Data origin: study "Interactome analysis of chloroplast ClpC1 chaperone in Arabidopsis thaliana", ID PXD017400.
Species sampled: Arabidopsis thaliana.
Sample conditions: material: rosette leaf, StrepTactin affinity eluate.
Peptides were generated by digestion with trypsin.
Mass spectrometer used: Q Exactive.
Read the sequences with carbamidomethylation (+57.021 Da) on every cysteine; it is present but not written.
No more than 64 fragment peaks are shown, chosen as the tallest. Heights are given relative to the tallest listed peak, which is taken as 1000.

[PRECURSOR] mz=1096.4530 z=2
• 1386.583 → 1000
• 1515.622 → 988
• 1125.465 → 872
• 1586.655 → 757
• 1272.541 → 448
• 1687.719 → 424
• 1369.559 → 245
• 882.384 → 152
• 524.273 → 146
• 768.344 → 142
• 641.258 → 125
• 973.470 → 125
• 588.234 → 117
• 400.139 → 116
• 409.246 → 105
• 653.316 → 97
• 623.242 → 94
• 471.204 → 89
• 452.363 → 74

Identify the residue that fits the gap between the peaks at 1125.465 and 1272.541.
The difference is 147.076, which corresponds to phenylalanine (F), residue mass 147.068.

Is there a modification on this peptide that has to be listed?
None.

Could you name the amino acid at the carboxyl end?
K (lysine).

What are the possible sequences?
{"SDGTGSTAENFNENDEDYVK": "almost certain"}

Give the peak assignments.
  1386.58 y11
  1515.62 y12
  1125.47 y9
  1586.66 y13
  1272.54 y10
  1687.72 y14
  1369.56 y11-NH3
  882.38 y7
  524.27 y4
  768.34 y6
  409.25 y3
  653.32 y5

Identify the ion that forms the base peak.
You are looking at y11 at m/z 1386.583, which corresponds to the last 11 residues (NFNENDEDYVK), charge 1+.